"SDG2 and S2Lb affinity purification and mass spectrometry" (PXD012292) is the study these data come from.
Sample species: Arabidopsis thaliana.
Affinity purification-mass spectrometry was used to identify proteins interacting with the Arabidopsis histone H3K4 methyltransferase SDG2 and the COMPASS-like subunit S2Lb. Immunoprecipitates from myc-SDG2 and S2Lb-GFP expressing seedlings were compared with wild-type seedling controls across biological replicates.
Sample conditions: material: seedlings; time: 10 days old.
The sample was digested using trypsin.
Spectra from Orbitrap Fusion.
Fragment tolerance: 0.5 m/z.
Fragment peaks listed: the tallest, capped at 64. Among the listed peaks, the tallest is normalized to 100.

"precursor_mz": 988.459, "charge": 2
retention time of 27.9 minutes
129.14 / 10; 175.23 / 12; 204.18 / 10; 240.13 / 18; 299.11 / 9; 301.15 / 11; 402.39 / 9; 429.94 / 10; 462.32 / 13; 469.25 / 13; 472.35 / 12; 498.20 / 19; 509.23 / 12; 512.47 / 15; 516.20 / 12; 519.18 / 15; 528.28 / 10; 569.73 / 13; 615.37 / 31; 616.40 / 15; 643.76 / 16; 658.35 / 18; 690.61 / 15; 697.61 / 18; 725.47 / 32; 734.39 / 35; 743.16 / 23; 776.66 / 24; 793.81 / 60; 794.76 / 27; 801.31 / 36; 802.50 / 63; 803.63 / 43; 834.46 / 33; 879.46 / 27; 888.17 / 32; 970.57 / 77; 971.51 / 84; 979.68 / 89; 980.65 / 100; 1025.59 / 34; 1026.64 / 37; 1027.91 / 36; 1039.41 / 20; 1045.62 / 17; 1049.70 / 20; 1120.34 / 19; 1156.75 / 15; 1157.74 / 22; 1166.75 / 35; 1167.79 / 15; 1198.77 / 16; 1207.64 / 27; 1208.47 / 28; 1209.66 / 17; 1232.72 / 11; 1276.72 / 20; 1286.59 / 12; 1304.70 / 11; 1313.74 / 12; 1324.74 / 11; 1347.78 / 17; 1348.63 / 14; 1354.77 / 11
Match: EGVTEIAEAEKENNEGEK
Confidence: high, 90%
Lower-ranked matches: none found
Theoretical neutral mass: 1974.9018 Da
Explained intensity: 17%
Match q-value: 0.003
Measured neutral mass: 1974.903 Da
Order not shown by the fragments: E1-E5, E8-K11, E15-K18
What each peak is: y1-H2O = 129.14; y4 = 462.32; b5-H2O = 498.20; b5 = 516.20; a8 or y7-H2O = 801.31; p-H2O²⁺ = 979.68; b11 = 1157.74; y11 = 1276.72; b12 = 1286.59; y12 = 1347.78; y12 isotope = 1348.63